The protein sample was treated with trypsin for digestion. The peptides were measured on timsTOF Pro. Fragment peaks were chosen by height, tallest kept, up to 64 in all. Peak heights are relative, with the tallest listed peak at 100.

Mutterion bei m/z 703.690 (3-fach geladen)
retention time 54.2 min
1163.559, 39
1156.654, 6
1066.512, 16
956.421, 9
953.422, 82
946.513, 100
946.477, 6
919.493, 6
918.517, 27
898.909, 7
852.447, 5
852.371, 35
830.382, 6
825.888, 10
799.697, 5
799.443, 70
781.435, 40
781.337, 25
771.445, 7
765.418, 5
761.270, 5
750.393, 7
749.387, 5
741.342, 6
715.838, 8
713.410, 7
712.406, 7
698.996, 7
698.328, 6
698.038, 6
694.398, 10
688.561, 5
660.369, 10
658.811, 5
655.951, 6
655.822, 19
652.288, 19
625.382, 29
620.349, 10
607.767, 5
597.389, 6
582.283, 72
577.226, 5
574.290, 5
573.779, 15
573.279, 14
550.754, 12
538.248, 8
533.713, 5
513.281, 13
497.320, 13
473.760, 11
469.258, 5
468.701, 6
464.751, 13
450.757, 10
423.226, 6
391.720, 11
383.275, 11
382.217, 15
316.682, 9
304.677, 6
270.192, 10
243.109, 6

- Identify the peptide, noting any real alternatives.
  RILNQSSFPITAENDFEK
ID confidence: confident

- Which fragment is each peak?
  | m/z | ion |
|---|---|
| 243.11 | internal-NQ |
| 270.19 | b(2) |
| 304.68 | b(5)-NH3 2+ |
| 383.28 | b(3) |
| 423.23 | y(3) |
| 464.75 | b(8)-H2O 2+ |
| 468.70 | y(8)-NH3 2+ |
| 473.76 | b(8) 2+ |
| 497.32 | b(4) |
| 513.28 | b(9)-H2O 2+ |
| 538.25 | y(4) |
| 573.28 | y(10)-H2O 2+ |
| 573.78 | y(10)-NH3 2+ |
| 582.28 | y(10) 2+ |
| 620.35 | b(11)-H2O 2+ |
| 625.38 | b(5) |
| 652.29 | y(5) |
| 655.82 | y(11) 2+ |
| 694.40 | b(6)-H2O |
| 712.41 | b(6) |
| 771.45 | a(7) |
| 781.34 | y(6) |
| 781.44 | b(7)-H2O |
| 799.44 | b(7) |
| 852.37 | y(7) |
| 918.52 | a(8) |
| 946.51 | b(8) |
| 953.42 | y(8) |
| 1066.51 | y(9) |
| 1156.65 | b(10) |
| 1163.56 | y(10) |

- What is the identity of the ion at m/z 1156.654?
  The peak at m/z 1156.654 comes from b(10), that is, the first 10 residues (RILNQSSFPI), charge 1+.

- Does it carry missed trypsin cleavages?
  1 missed: after R1.

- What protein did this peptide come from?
  Succinate--CoA ligase [ADP-forming] subunit beta, mitochondrial (XAT740_LOCUS45410, A0A815ZBF2, Adineta ricciae), residues 419 to 436; number of other genes with the same peptide: 11.